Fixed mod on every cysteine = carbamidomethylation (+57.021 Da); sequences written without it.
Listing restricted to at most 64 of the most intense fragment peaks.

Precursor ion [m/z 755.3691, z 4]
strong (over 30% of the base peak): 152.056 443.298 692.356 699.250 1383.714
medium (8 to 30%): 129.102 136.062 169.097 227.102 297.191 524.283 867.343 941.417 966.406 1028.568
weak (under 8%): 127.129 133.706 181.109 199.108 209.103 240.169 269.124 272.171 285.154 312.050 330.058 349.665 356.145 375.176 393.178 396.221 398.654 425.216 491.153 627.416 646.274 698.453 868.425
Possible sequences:
* HAPS(+79.97)PEPAVQGTGVAGVPEESGDAAAIPAKK (prob. 90%)
Mods: phosphorylation on S4
Calculated mass: 3017.4495 Da
Bonds covered: 10 of 30
Taxon: Homo sapiens
Residues the ladder does not order: H1-A2, P3-E6, Q10-V17, P18-E20, S21-A24, A26-I27, P28-K31
Labelled peaks: 129.102 is y1-18 | 169.097 is AP internal | 181.109 is a2 | 199.108 is PE-28 internal | 209.103 is b2 | 227.102 is PE internal | 285.154 is VQG internal | 297.191 is PAK internal | 349.665 is b7-98^2 | 356.145 is PEE internal | 375.176 is b4-98 | 396.221 is PAVQ internal | 398.654 is b7^2 | 443.298 is y4 | 491.153 is PS(+79.97)PE internal | 627.416 is y6 | 646.274 is b13-18^2 | 692.356 is y14^2 | 698.453 is y7 | 699.250 is b6 | 867.343 is b8 | 868.425 is b9-98 | 966.406 is b9 | 1028.568 is y11 | 1383.714 is y14

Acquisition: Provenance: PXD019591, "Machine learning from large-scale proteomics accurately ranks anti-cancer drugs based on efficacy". The sample under study is from Homo sapiens. Recorded for this sample: material: cancer cell line. The protease used was trypsin. Acquisition was done on Q Exactive Plus.